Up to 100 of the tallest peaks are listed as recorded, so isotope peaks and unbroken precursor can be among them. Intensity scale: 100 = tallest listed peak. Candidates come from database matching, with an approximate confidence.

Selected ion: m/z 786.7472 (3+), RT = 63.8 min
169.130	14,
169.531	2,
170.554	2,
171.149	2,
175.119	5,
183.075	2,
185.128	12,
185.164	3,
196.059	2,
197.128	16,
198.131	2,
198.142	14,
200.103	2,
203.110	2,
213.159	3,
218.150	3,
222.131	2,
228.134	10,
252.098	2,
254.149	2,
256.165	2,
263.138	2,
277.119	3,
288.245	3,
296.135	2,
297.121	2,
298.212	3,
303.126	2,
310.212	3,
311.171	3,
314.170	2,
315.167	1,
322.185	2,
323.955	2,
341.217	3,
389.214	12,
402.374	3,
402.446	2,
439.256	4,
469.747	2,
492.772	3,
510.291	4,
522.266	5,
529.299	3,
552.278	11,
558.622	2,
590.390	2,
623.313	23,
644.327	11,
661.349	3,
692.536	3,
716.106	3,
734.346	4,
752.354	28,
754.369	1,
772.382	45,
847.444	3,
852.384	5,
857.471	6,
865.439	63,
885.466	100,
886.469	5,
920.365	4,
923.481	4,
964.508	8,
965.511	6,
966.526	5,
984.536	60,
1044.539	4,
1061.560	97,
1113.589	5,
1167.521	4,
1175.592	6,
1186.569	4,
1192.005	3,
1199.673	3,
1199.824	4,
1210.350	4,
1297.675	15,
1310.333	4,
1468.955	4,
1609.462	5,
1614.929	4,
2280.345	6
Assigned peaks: 185.164 internal IV-CO | 197.128 internal PV | 198.131 internal PV isotope | 200.103 internal QA | 213.159 internal IV | 218.150 y2 | 228.134 internal VQ | 310.212 internal PVL | 311.171 internal NPV | 314.170 internal LEA | 315.167 y3-NH3 | 341.217 internal QIV | 389.214 y4 | 439.256 internal PVLE | 492.772 b9(2+) | 510.291 internal PVLEA | 529.299 b5 | 552.278 y5 | 623.313 y6 | 644.327 b6 | 734.346 y7-H2O | 752.354 y7 | 754.369 b7-H2O | 772.382 b7 | 857.471 a8 | 865.439 y8 | 885.466 b8 | 886.469 b8 isotope | 964.508 y9 | 965.511 y9 isotope | 966.526 b9-H2O | 984.536 b9 | 1044.539 y10-NH3 | 1061.560 y10 | 1297.675 b12
Best match: KGTLEDQIVQANPVLEAYGNAK (99%)
Mods: none
Formula: C103H168N28O35
Precursor error: -1.2 ppm
Intensity explained: 75%
Bond coverage: 13 of 21
Neutral mass: 2357.220 Da

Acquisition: The origin of the sample is Schistosoma mansoni. The sample: material: esophageal fragment of adult worm; time: adult, 45 days after mouse infection. Proteolytic enzyme: trypsin. Instrument: Q Exactive HF.